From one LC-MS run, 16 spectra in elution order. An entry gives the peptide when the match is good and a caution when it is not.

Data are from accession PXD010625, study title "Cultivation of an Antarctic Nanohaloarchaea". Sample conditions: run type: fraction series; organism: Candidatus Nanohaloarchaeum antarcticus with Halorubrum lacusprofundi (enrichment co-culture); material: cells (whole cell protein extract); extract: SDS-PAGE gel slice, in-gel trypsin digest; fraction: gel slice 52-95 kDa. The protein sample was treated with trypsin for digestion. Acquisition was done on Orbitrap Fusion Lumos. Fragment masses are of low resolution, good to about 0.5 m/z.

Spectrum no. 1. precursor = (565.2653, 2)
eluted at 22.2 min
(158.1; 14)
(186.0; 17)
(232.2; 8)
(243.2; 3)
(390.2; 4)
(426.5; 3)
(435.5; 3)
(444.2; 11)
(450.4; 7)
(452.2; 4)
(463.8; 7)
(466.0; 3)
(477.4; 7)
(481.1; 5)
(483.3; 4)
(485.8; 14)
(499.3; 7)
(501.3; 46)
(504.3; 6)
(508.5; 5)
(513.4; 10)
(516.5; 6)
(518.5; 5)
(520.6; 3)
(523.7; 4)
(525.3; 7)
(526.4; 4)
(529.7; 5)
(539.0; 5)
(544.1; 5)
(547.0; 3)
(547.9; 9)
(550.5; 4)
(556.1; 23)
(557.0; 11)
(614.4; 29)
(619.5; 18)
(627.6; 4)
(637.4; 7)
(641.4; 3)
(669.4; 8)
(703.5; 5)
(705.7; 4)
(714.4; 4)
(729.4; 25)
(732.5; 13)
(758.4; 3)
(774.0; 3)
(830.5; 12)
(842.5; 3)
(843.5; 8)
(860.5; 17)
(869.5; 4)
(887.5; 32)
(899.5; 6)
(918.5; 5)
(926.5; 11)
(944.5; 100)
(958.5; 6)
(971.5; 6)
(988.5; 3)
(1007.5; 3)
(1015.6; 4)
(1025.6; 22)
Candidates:
  NAGGTDLGPN[Deamidated]GR: fairly high
Modified residues: deamidation on N10 | Formula: C44H72N16O19 | Mass error: +0.1 ppm | Share of listed intensity explained: 54%
Fragment assignments:
a2 or y1-NH3 158.1
b2 186.0
y2 232.2
b3 243.2
y4 444.2
y5-H2O 483.3
y5 501.3
prec-H2O++ 556.1
y6 614.4
b8-NH3 669.4
y7 729.4
y8 830.5
y9-H2O 869.5
y9 887.5
y10-H2O 926.5
y10 944.5
y11 1015.6

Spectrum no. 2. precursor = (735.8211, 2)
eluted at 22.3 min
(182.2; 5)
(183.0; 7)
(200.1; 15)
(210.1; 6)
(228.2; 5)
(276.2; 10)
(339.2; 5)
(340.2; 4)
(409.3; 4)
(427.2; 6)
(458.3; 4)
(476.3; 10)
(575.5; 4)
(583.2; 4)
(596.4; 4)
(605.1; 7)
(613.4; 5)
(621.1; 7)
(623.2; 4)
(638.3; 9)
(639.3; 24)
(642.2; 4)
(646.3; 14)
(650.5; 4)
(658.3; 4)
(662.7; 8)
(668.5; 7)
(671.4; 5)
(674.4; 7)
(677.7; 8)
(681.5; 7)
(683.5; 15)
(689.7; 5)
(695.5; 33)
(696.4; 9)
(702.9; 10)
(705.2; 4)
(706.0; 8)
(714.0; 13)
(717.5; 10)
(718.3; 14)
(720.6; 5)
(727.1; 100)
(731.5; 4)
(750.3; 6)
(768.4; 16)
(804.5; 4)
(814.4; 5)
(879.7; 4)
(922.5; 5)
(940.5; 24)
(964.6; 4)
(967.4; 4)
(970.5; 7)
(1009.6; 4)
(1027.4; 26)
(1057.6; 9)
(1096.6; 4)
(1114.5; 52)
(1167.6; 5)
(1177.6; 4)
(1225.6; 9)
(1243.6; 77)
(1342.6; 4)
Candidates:
  QVESSD[Carbamidomethyl]EYAETR: medium
Fragment assignments:
a2 200.1
b2-H2O 210.1
b2 228.2
y2 276.2
b3-H2O 339.2
b4-NH3 427.2
y4-H2O 458.3
y4 476.3
y5 639.3
prec-H2O++ 727.1
y6-H2O 750.3
y6 768.4
b7-H2O 814.4
y7-H2O 922.5
y7 940.5
y8-H2O 1009.6
y8 1027.4
y9-H2O 1096.6
y9 1114.5
b10-H2O 1177.6
y10-H2O 1225.6
y10 1243.6
y11 1342.6

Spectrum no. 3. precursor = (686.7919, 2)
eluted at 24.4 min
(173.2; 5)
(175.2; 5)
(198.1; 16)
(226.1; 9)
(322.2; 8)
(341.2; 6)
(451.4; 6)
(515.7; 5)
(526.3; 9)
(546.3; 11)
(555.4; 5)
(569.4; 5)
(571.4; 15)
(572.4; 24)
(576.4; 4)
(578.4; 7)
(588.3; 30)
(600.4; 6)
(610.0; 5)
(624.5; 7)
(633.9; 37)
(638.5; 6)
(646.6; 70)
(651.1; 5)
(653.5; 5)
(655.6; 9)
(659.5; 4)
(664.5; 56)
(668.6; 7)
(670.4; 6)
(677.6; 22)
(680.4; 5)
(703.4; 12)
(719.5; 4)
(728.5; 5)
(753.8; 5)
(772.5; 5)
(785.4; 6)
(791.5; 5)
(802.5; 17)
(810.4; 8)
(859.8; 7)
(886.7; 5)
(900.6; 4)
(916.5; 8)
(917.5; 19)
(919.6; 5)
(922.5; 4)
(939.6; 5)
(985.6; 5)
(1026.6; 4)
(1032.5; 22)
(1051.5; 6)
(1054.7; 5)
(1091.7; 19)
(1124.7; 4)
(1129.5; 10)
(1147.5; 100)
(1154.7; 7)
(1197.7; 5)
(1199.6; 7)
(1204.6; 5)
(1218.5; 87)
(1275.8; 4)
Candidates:
  [Carbamidomethyl]-PADDDVDHEFR: low
Fragment assignments:
y1 175.2
a2 198.1
b2 226.1
y2 322.2
b3 341.2
y3 451.4
b9++ 526.3
b5 or y4-NH3 571.4
y4 588.3
b6 670.4
prec-H2O++ 677.6
y5 703.4
y6 802.5
y7 917.5
b8 922.5
y8 1032.5
b9 1051.5
y9-H2O 1129.5
y9 1147.5
y10 1218.5

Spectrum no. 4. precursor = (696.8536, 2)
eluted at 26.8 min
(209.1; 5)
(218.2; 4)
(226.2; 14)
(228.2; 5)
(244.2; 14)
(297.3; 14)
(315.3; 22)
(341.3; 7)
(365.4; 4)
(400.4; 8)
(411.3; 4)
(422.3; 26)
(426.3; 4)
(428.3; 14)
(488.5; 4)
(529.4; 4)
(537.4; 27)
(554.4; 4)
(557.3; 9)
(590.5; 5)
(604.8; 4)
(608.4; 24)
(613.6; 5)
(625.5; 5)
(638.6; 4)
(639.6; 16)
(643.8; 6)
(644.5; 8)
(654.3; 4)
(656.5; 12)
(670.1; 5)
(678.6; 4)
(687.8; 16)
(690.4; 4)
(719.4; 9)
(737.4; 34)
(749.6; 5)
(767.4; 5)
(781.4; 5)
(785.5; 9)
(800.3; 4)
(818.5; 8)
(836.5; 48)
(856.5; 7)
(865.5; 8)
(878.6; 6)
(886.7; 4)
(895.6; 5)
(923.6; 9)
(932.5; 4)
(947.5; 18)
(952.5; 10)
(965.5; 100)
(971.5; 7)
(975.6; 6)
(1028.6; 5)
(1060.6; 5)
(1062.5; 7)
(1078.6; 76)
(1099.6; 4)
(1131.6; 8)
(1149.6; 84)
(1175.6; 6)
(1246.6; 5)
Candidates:
  DKAIEVEAN[Deamidated]GFAK: high
Modified residues: deamidation on N9 | Formula: C61H97N15O22 | Mass error: -0.4 ppm | Share of listed intensity explained: 80%
Fragment assignments:
y2 218.2
b2-H2O 226.2
b2 244.2
b3-H2O 297.3
b3 315.3
y3 365.4
a4 400.4
b4-NH3 411.3
y4 422.3
b4 428.3
a5 529.4
y5 537.4
b5 557.3
y6 608.4
y12++ 639.6
b6 656.5
prec-H2O++ 687.8
y7-H2O 719.4
y7 737.4
b7-H2O 767.4
b7 785.5
y8-H2O 818.5
y8 836.5
b8 856.5
y9-H2O 947.5
y9 965.5
b9 971.5
b10 1028.6
y10-H2O 1060.6
y10 1078.6
y11-H2O 1131.6
y11 1149.6
b11 1175.6
b12 1246.6

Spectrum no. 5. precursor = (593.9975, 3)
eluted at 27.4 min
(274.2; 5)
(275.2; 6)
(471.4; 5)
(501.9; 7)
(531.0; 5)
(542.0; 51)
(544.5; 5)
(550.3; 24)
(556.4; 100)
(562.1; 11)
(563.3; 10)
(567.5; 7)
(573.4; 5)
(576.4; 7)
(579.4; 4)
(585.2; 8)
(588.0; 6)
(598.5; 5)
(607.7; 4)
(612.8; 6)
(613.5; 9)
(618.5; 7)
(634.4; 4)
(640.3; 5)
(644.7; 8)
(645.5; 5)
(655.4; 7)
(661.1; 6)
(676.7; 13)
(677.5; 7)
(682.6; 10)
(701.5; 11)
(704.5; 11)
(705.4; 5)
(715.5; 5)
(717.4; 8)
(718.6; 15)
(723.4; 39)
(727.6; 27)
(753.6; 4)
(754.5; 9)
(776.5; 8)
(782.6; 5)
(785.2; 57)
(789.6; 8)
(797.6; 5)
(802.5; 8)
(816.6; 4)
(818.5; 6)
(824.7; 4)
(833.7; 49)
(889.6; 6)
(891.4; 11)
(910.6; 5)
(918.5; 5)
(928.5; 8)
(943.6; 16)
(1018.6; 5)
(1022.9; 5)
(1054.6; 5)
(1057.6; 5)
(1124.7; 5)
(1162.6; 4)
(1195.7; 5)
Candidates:
  LPDTQVVVRNDAPVAGK selected as M+1: high
Modified residues: none | Formula: C77H131N23O25 | Share of listed intensity explained: 47%
Fragment assignments:
y3 275.2
y5 471.4
y6 542.0
y16+++ 556.4
b10++ 562.1
y12++ 612.8
y7-NH3 640.3
y13++ 676.7
y14-H2O++ 718.6
y14++ 727.6
y15++ 785.2
y16++ 833.7

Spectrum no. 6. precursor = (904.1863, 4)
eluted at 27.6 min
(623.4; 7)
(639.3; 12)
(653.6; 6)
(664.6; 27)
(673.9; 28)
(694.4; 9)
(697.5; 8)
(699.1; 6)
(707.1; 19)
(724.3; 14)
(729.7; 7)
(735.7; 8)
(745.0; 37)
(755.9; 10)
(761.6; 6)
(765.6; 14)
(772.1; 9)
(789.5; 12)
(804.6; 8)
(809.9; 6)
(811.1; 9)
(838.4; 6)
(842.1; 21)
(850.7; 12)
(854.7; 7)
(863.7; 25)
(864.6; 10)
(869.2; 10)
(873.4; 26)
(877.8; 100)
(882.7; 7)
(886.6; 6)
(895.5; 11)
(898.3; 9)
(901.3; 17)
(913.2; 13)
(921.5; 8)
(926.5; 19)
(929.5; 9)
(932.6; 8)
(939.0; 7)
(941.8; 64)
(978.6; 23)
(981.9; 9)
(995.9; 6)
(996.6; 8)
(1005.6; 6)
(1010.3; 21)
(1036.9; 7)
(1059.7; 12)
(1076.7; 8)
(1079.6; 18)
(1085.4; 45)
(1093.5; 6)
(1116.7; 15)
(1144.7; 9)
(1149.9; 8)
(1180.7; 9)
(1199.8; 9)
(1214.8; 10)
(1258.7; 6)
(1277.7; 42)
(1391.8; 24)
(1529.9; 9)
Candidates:
  RPYDSAVHPGYMAIGDAAGH[Carbamidomethyl]VNPTTGGGIAGAAYGGK: very low
Fragment assignments:
y7 623.4
y8 694.4
b7 789.5
y11 921.5
b8 926.5
y12 978.6
b9-H2O 1005.6
y13 1079.6
y24++ 1085.4
y14 1180.7
y27-H2O++ 1258.7
y15 1277.7
y16 1391.8

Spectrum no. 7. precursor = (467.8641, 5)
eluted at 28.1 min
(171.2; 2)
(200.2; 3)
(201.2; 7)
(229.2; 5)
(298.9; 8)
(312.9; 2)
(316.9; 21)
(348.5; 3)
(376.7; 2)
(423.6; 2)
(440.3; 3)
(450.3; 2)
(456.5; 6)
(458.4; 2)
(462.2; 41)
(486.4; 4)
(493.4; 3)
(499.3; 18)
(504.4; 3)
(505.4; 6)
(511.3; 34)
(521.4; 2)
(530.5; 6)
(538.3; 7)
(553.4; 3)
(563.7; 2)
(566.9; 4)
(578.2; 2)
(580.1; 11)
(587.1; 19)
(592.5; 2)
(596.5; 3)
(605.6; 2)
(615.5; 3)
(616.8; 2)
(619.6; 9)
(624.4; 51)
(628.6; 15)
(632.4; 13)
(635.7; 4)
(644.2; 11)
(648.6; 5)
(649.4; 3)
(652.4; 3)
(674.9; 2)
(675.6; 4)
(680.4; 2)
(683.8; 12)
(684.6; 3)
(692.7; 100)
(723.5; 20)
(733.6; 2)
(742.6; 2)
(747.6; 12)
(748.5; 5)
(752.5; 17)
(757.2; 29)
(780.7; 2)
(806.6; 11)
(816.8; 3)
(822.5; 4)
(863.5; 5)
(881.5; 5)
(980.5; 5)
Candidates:
  AARPDLVVEPLRGNVDTRVEK selected as M+1: high
Modified residues: none | Formula: C100H172N32O32 | Share of listed intensity explained: 62%
Fragment assignments:
y5++ 316.9
y12+++ 462.2
y13-H2O+++ or y13-NH3+++ 499.3
b5 511.3
y10++ 587.1
b6 624.4
y5 632.4
y11++ 644.2
y12++ 692.7
b7 723.5
y13++ 757.2
y14++ 806.6
b8 822.5
b18++ 980.5

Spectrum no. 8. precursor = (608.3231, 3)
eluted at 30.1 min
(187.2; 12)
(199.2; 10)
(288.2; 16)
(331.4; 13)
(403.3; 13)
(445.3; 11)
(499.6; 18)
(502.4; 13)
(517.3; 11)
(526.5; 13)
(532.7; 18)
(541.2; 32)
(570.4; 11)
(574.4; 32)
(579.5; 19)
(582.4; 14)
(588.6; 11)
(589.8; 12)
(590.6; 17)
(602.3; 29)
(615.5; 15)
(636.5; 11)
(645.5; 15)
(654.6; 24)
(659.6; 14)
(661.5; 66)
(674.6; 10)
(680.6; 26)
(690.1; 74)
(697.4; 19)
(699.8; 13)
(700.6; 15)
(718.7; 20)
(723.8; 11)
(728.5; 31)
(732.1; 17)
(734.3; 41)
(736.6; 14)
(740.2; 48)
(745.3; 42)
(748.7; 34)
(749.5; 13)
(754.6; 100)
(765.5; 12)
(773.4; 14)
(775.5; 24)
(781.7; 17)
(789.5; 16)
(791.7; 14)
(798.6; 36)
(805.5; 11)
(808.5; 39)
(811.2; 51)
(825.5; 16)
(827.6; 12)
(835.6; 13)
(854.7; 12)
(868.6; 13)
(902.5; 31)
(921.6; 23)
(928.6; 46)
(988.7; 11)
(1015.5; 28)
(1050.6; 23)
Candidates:
  SDIEAEKELFSGTVK[Methyl]R: medium
  SDIEAEKELFSGTVKR[Methyl]: very low
Positional isomers that this scan does not fully resolve.
Fragment assignments (first sequence):
a3 288.2
y6++ 331.4
b4 445.3
y4 517.3
y14+++ 541.2
y5 574.4
y11++ 654.6
y6 661.5
y12++ 690.1
y13++ 754.6
b7 773.4
y7 808.5
y14++ 811.2
y15++ 868.6
b8 902.5
y8 921.6
b9 1015.5
y9 1050.6

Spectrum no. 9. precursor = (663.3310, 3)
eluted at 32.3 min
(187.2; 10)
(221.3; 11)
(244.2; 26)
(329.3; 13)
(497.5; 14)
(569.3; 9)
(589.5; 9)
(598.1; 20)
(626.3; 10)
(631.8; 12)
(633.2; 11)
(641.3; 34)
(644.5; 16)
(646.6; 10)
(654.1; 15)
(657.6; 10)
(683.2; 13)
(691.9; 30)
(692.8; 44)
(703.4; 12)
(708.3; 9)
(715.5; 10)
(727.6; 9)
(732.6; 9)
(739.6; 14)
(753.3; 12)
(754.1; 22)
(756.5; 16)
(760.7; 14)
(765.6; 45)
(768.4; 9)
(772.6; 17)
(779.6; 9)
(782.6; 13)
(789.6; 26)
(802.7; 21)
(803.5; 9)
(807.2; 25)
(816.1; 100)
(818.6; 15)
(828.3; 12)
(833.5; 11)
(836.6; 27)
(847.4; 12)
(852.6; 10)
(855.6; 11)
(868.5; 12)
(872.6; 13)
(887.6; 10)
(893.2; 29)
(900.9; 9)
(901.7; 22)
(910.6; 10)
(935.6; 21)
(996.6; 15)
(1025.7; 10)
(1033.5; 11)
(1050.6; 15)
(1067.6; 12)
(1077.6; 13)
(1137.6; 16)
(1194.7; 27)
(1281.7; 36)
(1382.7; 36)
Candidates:
  DAGITFTSGSDYQELVKR selected as M+1: high
Modified residues: none | Formula: C86H135N23O31 | Share of listed intensity explained: 44%
Fragment assignments:
b2 187.2
b3 244.2
a4 329.3
y9++ 569.3
y10++ 598.1
y11++ 641.3
y5 644.5
y12++ 691.9
y13-H2O++ 756.5
y13++ 765.6
y6 772.6
y14++ 816.1
y15++ 872.6
y7 935.6
y8 1050.6
y9 1137.6
y10 1194.7
y11 1281.7
y12 1382.7

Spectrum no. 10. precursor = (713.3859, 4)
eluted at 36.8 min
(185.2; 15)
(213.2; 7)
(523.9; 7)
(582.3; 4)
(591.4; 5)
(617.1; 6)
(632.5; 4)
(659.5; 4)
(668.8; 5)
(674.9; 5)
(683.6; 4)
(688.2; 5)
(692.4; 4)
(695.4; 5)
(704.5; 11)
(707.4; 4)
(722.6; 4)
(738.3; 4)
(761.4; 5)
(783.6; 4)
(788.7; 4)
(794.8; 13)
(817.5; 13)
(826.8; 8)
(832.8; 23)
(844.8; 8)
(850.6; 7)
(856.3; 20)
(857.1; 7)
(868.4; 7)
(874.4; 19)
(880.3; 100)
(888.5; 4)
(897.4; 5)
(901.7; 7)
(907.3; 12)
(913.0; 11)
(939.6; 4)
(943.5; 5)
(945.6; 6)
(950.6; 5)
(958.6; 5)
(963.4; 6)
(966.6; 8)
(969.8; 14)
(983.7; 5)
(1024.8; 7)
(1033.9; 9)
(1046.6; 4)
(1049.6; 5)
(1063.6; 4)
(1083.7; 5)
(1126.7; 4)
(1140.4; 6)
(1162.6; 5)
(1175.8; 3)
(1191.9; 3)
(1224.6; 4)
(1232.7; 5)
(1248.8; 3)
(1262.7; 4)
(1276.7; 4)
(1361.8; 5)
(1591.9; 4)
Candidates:
  LVAANTDVQHLVNIEADTKILMGQQK selected as M+1: high
Modified residues: none | Formula: C123H209N35O40S | Share of listed intensity explained: 58%
Fragment assignments:
a2 185.2
b2 213.2
y9++ 523.9
y5 591.4
y11++ 617.1
y6 704.5
y21+++ or y14++ 794.8
y7 817.5
y22-H2O+++ or y22-NH3+++ 826.8
y22+++ 832.8
y23+++ 856.3
y24+++ 880.3
y25-H2O+++ or y25-NH3+++ 907.3
y25+++ 913.0
y8 945.6
y17++ 969.8
y18++ 1033.9
y9 1046.6
b10 1049.6
b11 1162.6
y11 1232.7
y12 1361.8

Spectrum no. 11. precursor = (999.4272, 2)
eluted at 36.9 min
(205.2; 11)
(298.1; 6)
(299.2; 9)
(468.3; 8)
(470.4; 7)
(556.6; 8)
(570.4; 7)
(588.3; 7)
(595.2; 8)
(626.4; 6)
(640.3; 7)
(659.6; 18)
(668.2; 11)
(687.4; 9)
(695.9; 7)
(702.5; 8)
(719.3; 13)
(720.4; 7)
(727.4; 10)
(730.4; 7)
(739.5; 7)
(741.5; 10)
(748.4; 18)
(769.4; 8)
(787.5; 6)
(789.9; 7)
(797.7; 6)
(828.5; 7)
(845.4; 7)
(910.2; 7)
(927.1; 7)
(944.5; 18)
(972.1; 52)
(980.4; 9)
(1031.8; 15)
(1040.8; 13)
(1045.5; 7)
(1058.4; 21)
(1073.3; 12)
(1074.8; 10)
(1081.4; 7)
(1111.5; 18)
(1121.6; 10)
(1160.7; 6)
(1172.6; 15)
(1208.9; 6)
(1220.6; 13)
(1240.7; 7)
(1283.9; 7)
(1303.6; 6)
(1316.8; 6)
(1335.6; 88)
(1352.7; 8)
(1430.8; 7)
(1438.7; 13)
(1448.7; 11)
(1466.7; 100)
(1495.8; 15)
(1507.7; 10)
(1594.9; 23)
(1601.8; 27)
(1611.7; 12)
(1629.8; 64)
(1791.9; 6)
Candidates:
  YNMTTHPVEFDMYYSV selected as M+1: high
Modified residues: none | Formula: C91H125N19O28S2 | Share of listed intensity explained: 42%
Fragment assignments:
y2 205.2
b6-H2O 730.4
b6 748.4
b7-NH3 828.5
b7 845.4
b8 944.5
a9 1045.5
b10 1220.6
b11 1335.6
a12 1438.7
b12-H2O 1448.7
b12 1466.7
b13-H2O 1611.7
b13 1629.8

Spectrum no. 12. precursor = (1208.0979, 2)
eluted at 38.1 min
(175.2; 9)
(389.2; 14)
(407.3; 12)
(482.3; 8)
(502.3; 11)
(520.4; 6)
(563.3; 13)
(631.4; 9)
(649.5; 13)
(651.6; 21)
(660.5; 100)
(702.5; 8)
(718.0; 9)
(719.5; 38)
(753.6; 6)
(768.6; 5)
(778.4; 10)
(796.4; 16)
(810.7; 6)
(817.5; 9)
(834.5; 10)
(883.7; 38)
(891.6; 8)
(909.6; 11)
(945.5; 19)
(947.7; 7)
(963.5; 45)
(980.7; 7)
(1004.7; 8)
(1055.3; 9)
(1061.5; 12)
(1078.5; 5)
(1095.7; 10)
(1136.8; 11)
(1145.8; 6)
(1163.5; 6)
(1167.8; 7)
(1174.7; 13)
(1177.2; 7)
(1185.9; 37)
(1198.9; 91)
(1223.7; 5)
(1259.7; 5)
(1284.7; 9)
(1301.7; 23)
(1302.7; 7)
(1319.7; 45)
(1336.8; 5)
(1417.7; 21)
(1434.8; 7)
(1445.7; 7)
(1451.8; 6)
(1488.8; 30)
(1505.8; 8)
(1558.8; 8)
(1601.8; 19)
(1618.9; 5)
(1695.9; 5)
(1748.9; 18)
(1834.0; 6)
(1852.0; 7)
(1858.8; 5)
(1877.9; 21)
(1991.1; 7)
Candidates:
  AAYTIEFLADQLDEDRSSTLR selected as M+1: high
Modified residues: none | Formula: C104H164N28O38 | Share of listed intensity explained: 87%
Fragment assignments:
y1 175.2
b4-H2O or y3 389.2
b4 407.3
b5-H2O 502.3
b5 520.4
y5 563.3
b6-H2O 631.4
b6 649.5
y11-H2O++ 651.6
y11++ 660.5
y6-NH3 702.5
y12++ 718.0
y6 719.5
y13++ 753.6
a7 768.6
b7-H2O 778.4
b7 796.4
y7-NH3 817.5
y7 834.5
y15++ 883.7
b8-H2O 891.6
b8 909.6
y8-H2O 945.5
y8 963.5
b9 980.7
y17++ or b18-H2O++ 1004.7
y18++ 1055.3
y9-NH3 1061.5
y9 1078.5
b10 1095.7
y19++ 1136.8
y10-NH3 1174.7
prec-H2O++ 1198.9
b11 1223.7
y11-H2O 1301.7
y11 1319.7
b12 1336.8
y12-NH3 1417.7
b13 1451.8
y13-NH3 1488.8
y13 1505.8
y14-NH3 1601.8
y14 1618.9
b15 1695.9
y15-NH3 1748.9
b16-H2O 1834.0
b16 1852.0
y16-NH3 1877.9
y17-NH3 1991.1

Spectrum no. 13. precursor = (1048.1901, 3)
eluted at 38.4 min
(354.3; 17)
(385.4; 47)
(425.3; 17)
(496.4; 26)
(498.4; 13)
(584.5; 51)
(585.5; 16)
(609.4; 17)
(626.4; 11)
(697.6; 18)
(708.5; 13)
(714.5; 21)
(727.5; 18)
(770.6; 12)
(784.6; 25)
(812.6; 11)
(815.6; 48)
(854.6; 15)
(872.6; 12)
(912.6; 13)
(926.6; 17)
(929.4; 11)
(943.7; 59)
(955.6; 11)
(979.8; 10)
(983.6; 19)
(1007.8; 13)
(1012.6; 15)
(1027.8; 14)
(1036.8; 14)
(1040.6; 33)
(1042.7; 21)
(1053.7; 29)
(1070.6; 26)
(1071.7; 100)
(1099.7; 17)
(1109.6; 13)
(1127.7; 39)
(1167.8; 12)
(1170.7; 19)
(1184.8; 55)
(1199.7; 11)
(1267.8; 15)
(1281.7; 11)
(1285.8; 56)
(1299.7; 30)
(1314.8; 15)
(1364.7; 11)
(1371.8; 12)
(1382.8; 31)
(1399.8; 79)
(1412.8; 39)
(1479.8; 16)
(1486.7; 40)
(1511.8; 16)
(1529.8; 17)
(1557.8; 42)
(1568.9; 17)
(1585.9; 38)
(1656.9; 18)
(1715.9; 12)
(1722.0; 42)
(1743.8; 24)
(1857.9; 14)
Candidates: none found

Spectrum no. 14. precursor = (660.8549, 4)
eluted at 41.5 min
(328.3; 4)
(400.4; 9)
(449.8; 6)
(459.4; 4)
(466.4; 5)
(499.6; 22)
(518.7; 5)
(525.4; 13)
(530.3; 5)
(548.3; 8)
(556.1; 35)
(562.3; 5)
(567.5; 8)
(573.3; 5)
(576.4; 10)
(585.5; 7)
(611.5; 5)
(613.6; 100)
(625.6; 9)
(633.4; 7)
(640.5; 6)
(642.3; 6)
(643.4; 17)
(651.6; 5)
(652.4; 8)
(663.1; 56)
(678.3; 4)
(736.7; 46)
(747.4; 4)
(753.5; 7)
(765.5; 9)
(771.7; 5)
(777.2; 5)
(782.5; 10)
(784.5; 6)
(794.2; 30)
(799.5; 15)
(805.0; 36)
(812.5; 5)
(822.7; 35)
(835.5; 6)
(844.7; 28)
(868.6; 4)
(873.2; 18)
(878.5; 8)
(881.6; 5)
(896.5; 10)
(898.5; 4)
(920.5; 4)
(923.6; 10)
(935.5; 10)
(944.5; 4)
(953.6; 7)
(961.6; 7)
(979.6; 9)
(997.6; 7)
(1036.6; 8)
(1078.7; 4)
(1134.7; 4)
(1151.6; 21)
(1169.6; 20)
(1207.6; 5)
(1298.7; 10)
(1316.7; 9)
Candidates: unassigned

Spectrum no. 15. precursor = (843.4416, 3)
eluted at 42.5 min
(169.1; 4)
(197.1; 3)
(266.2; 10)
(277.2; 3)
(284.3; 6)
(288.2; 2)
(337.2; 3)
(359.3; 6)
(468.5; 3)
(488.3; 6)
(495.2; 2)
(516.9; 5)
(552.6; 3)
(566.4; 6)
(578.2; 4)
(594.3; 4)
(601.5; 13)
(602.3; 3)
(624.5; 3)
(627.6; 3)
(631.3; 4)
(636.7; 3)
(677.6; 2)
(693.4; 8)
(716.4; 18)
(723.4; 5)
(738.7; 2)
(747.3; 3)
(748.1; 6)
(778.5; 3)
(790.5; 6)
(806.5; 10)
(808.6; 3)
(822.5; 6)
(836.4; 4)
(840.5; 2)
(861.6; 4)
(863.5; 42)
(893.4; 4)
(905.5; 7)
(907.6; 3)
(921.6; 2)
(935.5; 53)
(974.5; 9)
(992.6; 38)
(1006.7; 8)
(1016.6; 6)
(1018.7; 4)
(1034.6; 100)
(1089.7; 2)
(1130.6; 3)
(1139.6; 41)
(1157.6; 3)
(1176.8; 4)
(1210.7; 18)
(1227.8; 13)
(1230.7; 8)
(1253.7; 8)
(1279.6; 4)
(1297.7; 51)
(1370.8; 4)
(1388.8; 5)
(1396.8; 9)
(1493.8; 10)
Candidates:
  VLVEHDLEVPVSAFEFDLEALR selected as M+1: high
Modified residues: none | Formula: C116H179N27O36 | Share of listed intensity explained: 77%
Fragment assignments:
a3 284.3
y2 288.2
y3 359.3
b8++ 468.5
y4 488.3
b10++ 566.4
b5 578.2
y5 601.5
y5 M+1 602.3
b6 693.4
y6 716.4
a7 778.5
b7 806.5
y15++ 861.6
y7 863.5
a8 907.6
b8 935.5
y8-H2O 974.5
y8 992.6
a9 1006.7
b9-H2O 1016.6
b9 1034.6
y9 1139.6
y10 1210.7
b11 1230.7
y11 1297.7
b13-H2O 1370.8
b13 1388.8
y12 1396.8
y13 1493.8

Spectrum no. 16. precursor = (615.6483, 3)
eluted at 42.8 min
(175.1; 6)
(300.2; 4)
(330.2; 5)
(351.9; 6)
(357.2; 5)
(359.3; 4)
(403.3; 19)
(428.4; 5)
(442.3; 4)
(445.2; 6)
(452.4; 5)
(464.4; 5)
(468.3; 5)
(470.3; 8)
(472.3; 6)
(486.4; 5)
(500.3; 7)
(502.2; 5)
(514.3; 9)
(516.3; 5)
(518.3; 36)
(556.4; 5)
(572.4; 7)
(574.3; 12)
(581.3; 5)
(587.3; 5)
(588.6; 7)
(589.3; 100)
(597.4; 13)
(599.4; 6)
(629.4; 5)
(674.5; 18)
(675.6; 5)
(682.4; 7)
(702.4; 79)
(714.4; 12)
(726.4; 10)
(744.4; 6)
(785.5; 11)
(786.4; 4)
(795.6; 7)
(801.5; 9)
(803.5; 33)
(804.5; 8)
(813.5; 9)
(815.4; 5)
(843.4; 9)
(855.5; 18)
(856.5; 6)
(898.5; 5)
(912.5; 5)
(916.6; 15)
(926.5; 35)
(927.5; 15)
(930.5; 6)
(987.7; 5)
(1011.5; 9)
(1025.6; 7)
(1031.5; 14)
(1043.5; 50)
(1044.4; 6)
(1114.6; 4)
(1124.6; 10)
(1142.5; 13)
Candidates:
  LSVGIEDVDDVIADLDR selected as M+1: high
Modified residues: none | Formula: C78H130N20O31 | Share of listed intensity explained: 58%
Fragment assignments:
y1 175.1
b3 300.2
y6++ 351.9
b4 357.2
y3 403.3
a5 442.3
b5-H2O 452.4
b5 470.3
y4-H2O 500.3
y9++ 516.3
y4 518.3
b6-H2O 581.3
y5 589.3
b6 599.4
y6 702.4
b7 714.4
y13++ 744.4
a8 785.5
y7 801.5
b8 813.5
y8-H2O 898.5
y8 916.6
y9 1031.5
b10 1043.5
b10 M+1 1044.4
b11-H2O 1124.6
b11 1142.5